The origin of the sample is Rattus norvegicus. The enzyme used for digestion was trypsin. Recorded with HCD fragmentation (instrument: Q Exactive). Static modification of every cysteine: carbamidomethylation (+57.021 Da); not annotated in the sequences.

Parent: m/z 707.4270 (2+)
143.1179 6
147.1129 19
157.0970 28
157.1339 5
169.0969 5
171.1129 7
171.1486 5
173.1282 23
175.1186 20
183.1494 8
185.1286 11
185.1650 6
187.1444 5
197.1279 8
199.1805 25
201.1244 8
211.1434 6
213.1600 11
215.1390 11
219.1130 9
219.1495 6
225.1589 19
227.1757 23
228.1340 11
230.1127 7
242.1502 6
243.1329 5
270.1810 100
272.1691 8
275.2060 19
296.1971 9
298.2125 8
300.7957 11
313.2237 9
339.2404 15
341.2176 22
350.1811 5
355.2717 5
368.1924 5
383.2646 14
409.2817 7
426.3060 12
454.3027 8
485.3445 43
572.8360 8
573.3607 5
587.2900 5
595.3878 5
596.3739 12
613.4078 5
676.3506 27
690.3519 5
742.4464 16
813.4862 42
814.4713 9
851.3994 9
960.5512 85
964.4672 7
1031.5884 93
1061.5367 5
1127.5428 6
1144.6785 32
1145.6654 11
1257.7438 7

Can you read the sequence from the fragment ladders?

Given a precursor m/z of 707.4270 and a charge of 2+, the neutral mass equals 1412.839 Da.

Reading from the C-terminal end, the y series starts at water plus a proton (19.018):
y1 147.1129: +128.0951 = K
y2 275.2060: +128.0931 = K
y4 485.3445: +210.1385 = a gap, perhaps L/I + P
y5 613.4078: +128.0633 = Q
y6 742.4464: +129.0386 = E
y7 813.4862: +71.0398 = A
y8 960.5512: +147.0650 = F
y9 1031.5884: +71.0372 = A
y10 1144.6785: +113.0901 = L/I
Step from the last y ion to MH+: 269.17 = a gap, perhaps L/I + R

b series, read from the N-terminus, starting from a proton (1.007):
b 157.0970: +156.0897 = a gap, perhaps R, or G + V
b 270.1810: +113.0840 = L/I
b 383.2646: +113.0836 = L/I
b 454.3027: +71.0381 = A

Combined: <gap 156.0897>LLAFAEQ<gap 210.1385>KK. These steps give only the mass of each gap. L is written for L/I.

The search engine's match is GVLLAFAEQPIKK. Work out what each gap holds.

156.0897 Da is GV, whose residues add up to 156.090.
210.1385 Da is PI, whose residues add up to 210.137.
The peptide's calculated mass is 1412.839 Da.

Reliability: secure
Annotation: [(147.1129, "y1"), (157.0970, "b2"), (157.1339, "int(LA-CO)"), (183.1494, "int(PI-CO)"), (185.1286, "int(LA)"), (185.1650, "int(VL-CO)"), (199.1805, "int(LL-CO)"), (211.1434, "int(PI)"), (213.1600, "int(VL)"), (219.1130, "int(AF)"), (227.1757, "int(LL)"), (270.1810, "b3"), (275.2060, "y2"), (298.2125, "int(LLA)"), (339.2404, "int(PIK)"), (355.2717, "a4"), (383.2646, "b4"), (426.3060, "a5"), (454.3027, "b5"), (485.3445, "y4"), (572.8360, "y10++"), (596.3739, "y5-NH3"), (613.4078, "y5"), (742.4464, "y6"), (813.4862, "y7"), (960.5512, "y8"), (1031.5884, "y9"), (1144.6785, "y10")]